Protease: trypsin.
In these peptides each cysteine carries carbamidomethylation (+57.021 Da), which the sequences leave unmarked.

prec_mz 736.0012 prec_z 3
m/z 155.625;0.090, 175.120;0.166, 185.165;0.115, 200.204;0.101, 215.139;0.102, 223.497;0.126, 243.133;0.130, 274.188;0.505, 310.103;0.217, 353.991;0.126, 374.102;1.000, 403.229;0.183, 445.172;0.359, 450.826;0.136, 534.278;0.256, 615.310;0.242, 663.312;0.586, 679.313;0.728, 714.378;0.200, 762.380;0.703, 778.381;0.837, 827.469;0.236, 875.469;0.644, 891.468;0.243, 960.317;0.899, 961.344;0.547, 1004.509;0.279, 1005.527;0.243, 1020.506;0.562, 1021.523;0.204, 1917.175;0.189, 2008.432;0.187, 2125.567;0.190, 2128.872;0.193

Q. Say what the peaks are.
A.
374.102,b3
960.317,b8
778.381,y6
679.313,y5
1020.506,y8
274.188,y2
891.468,y7
615.310,y5-CH4SO
827.469,y7-CH4SO
310.103,b3-CH4SO
714.378,y6-CH4SO
403.229,y3
175.120,y1
243.133,internal EL
215.139,internal EL-CO

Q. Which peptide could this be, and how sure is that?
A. (-17.03)-QDM(+15.99)VDDQELLELVEM(+15.99)EVR
Match probability: 99%

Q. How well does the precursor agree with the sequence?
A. The calculated m/z is 736.0012, so the error is 0.0 ppm.

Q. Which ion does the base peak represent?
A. m/z 374.102 represents b3, namely the first 3 residues (QDM), charge 1+.

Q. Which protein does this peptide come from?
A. Elongation factor Tu (tuf, P56003, Helicobacter pylori), residues 138 to 155.